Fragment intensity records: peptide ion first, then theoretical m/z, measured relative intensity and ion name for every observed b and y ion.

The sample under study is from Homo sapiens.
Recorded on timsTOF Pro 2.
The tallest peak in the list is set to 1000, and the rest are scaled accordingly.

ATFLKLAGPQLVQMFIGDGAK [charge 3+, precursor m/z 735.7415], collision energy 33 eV
433.245(526) [b4]
447.220(641) [y5]
514.300(1000) [b10 2+]
560.304(154) [y6]
570.842(256) [b11 2+]
620.377(269) [b12 2+]
684.406(346) [b13 2+]
707.372(513) [y7]
745.461(487) [b7]
838.413(910) [y8]
899.535(269) [b9]
966.471(282) [y9]
1027.594(256) [b10]
1065.540(128) [y10]
1140.678(128) [b11]
1178.624(333) [y11]

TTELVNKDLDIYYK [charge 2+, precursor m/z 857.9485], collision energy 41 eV
310.176(292) [y2]
332.145(332) [b3]
445.229(1000) [b4]
473.239(171) [y3]
544.298(246) [b5]
586.324(349) [y4]
701.350(69) [y5]
786.436(234) [b7]
814.435(269) [y6]
901.463(80) [b8]
929.461(131) [y7]
1014.547(131) [b9]
1057.556(217) [y8]
1129.573(257) [b10]
1171.599(263) [y9]
1242.658(263) [b11]
1270.668(183) [y10]
1383.752(131) [y11]
1405.721(69) [b12]
1512.794(263) [y12]
1568.784(57) [b13]

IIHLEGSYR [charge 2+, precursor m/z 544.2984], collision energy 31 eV
338.182(312) [y2]
364.234(459) [b3]
425.214(394) [y3]
477.318(312) [b4]
482.236(1000) [y4]
606.361(328) [b5]
611.278(967) [y5]
724.362(606) [y6]
750.414(98) [b7]
861.421(377) [y7]
913.478(82) [b8]
974.505(188) [y8]

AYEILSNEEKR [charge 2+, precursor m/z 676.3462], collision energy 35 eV
303.214(456) [y2]
364.150(491) [b3]
432.257(895) [y3]
477.234(877) [b4]
561.299(175) [y4]
677.350(790) [b6]
762.374(246) [y6]
875.458(1000) [y7]
988.542(368) [y8]
1117.585(807) [y9]

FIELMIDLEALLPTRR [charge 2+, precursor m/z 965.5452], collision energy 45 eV
503.286(532) [b4]
529.320(277) [y4]
634.327(1000) [b5]
1068.652(447) [y9]
1175.602(702) [b10]

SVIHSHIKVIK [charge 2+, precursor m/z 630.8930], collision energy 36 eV
260.197(273) [y2]
359.265(125) [y3]
437.251(386) [b4]
487.360(864) [y4]
524.283(1000) [b5]
600.444(375) [y5]
661.342(591) [b6]
737.503(432) [y6]
774.426(375) [b7]
824.535(307) [y7]
902.521(273) [b8]
961.594(341) [y8]
1001.589(114) [b9]
1074.678(261) [y9]
1114.673(114) [b10]

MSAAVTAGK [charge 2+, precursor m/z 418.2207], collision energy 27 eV
219.080(356) [b2]
376.219(750) [y4]
460.222(510) [b5]
617.362(1000) [y7]
632.307(548) [b7]
704.394(414) [y8]

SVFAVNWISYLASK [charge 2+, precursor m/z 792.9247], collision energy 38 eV
334.176(745) [b3]
405.213(667) [b4]
504.282(196) [b5]
581.329(216) [y5]
668.361(980) [y6]
1081.568(745) [y9]
1180.636(510) [y10]
1251.673(1000) [y11]